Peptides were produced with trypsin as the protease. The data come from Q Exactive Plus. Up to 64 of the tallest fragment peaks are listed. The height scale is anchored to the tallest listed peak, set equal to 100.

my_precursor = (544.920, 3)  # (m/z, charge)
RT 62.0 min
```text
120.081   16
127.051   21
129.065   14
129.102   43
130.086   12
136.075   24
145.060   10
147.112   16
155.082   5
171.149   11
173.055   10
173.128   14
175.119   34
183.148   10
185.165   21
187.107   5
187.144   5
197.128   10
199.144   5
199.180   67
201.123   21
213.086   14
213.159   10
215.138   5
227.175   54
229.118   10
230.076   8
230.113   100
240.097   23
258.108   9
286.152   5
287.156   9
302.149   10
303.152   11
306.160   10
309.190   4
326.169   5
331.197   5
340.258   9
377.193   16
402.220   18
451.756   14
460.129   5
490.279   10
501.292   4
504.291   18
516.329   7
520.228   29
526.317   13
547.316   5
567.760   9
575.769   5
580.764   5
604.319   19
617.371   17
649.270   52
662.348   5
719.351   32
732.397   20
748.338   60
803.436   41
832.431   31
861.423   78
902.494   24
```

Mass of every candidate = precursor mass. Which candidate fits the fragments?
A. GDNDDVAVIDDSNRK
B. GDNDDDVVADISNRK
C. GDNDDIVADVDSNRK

Candidate B, GDNDDDVVADISNRK. The b and y ion matches total 3 for A, 11 for B and 3 for C.

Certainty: 0.99
Peak identities:
147.112,y1
504.291,y4
617.371,y5
309.190,y5^2
732.397,y6
803.436,y7
402.220,y7^2
902.494,y8
451.756,y8^2
501.292,y9^2
173.055,b2
129.102,y1-H2O
130.086,y1-NH3
145.060,a2